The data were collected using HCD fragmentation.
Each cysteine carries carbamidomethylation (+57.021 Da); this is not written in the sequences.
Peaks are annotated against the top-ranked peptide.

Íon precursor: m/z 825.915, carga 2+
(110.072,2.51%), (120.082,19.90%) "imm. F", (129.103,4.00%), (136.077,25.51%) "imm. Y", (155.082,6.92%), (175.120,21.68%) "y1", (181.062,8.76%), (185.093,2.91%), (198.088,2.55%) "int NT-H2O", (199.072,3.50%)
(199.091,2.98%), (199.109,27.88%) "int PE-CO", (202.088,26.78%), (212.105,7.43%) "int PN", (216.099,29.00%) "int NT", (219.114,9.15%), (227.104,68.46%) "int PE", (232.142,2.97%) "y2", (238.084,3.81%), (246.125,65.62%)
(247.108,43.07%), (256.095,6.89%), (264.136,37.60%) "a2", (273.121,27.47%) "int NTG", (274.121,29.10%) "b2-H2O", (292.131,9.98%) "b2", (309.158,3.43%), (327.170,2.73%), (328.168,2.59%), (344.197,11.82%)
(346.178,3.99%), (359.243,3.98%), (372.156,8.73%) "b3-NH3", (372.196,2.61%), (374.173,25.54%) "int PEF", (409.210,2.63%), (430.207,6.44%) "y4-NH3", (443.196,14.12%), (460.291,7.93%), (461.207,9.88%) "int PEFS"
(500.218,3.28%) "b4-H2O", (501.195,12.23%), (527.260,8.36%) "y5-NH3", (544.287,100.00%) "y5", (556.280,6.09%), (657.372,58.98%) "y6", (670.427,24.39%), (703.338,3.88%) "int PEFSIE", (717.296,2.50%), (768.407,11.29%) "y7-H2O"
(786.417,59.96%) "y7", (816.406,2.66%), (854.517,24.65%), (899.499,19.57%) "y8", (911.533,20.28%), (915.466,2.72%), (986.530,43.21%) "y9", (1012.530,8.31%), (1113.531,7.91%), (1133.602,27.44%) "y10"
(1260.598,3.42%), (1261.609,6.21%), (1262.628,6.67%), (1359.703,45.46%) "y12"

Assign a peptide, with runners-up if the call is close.
QYPEFSIELPNTGR
Confidence in the match: near certain, 99%
Other possibilities: none

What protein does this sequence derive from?
Protein-glutamine gamma-glutamyltransferase 4 (TGM4, P49221), residues 585 to 598.

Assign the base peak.
The signal at m/z 544.287 corresponds to y5, namely the last 5 residues (PNTGR), charge 1+.

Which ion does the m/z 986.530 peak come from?
The signal at m/z 986.530 corresponds to y9, namely the last 9 residues (SIELPNTGR), charge 1+.